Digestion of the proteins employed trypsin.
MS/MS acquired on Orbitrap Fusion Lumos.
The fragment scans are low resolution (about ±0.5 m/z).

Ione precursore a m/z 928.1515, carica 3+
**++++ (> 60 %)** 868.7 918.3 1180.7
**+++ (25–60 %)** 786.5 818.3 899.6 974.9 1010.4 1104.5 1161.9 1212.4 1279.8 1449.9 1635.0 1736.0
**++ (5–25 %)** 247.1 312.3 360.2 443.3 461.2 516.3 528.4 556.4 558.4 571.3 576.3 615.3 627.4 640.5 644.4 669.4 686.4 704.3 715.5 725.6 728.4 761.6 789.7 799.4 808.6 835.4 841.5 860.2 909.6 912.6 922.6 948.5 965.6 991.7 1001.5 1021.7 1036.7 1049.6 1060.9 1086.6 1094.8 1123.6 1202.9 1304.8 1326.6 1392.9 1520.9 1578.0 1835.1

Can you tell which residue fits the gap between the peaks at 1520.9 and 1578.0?
Peak-to-peak difference 57.1; matches glycine (G), residue mass 57.0.

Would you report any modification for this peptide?
Negative.

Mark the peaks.
247.1 → b2
360.2 → b3
443.3 → b4-H2O
461.2 → b4
516.3 → y4
558.4 → b5-H2O
576.3 → b5
627.4 → y5-NH3
640.5 → y12²⁺
644.4 → y5
715.5 → y6
725.6 → y14²⁺
786.5 → y7
789.7 → y16²⁺
808.6 → y25³⁺
818.3 → y17²⁺
835.4 → b8
868.7 → y18²⁺
899.6 → y8
918.3 → y19²⁺
948.5 → b9
965.6 → y20-H2O²⁺
974.9 → y20²⁺
1010.4 → y21²⁺
1036.7 → y9
1060.9 → y22²⁺
1104.5 → y23²⁺
1123.6 → y10
1161.9 → y24²⁺
1180.7 → y11
1212.4 → y25²⁺
1279.8 → y12
1304.8 → b27²⁺
1326.6 → y27²⁺
1392.9 → y13
1449.9 → y14
1520.9 → y15
1578.0 → y16
1635.0 → y17
1736.0 → y18
1835.1 → y19

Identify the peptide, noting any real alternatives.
{"MDLTDSTALVTGGAGLVGSHLAAQLLDR": "99%"}

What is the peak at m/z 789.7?
Assignment for m/z 789.7: y16²⁺, i.e. the last 16 residues (GAGLVGSHLAAQLLDR), charge 2+.